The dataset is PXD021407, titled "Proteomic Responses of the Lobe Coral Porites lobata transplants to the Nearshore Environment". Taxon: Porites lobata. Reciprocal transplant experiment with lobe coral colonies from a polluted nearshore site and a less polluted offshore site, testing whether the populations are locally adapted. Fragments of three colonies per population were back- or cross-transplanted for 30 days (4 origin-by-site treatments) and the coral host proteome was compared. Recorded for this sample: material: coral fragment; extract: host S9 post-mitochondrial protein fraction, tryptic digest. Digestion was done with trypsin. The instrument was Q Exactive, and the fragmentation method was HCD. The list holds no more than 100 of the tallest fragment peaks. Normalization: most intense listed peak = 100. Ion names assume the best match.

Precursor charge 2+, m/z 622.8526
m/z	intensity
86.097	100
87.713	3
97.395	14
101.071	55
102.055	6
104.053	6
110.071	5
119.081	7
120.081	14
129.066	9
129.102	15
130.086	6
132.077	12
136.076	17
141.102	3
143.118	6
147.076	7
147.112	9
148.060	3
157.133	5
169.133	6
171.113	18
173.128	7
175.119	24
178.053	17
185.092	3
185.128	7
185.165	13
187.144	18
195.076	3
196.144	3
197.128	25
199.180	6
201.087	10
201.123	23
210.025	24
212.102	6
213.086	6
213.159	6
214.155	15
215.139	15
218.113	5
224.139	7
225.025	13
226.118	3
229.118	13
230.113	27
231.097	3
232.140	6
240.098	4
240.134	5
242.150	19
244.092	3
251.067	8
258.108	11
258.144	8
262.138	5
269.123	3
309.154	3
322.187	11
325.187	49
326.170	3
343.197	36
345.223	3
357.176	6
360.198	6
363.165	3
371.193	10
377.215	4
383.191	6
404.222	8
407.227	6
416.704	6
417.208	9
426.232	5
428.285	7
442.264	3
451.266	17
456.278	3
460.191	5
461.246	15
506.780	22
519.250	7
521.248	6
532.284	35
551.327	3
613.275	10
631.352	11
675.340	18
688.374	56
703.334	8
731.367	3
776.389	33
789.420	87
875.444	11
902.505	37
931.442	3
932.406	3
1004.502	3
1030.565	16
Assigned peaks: y1 +R 175.119; y2 +G 232.140; y3 +Q 360.198; y4 +T 461.246; y5 +A 532.284; y6 +V 631.352; y7 +G 688.374; y8 +T 789.420; y9 +I 902.505; y10 +Q 1030.565; b2 +IT 215.139; b3 +Q 343.197; b4 +I 456.278; y10-18^2+ 506.780; b2-18 197.128; b3-18 325.187; b3-17 326.170; a2 187.144; a4 428.285; VA-28 internal 143.118; VA internal 171.113; TQ-18 internal 212.102; QI-28 internal 214.155; TQ internal 230.113; TGV-18 internal 240.134; QI internal 242.150; TGV internal 258.144; imm(L/I) 86.097; imm(Q) 101.071
Assignment: ITQITGVATQGR
ID confidence: 99%
Lower-ranked matches: nothing close
Elemental formula: C52H93N17O18; Monoisotopic mass: 1243.6884 Da; Matched intensity: 56%; Bonds covered: 10 of 11; Protein's organism: Porites lobata; Residues whose order the peaks leave open: I1-T2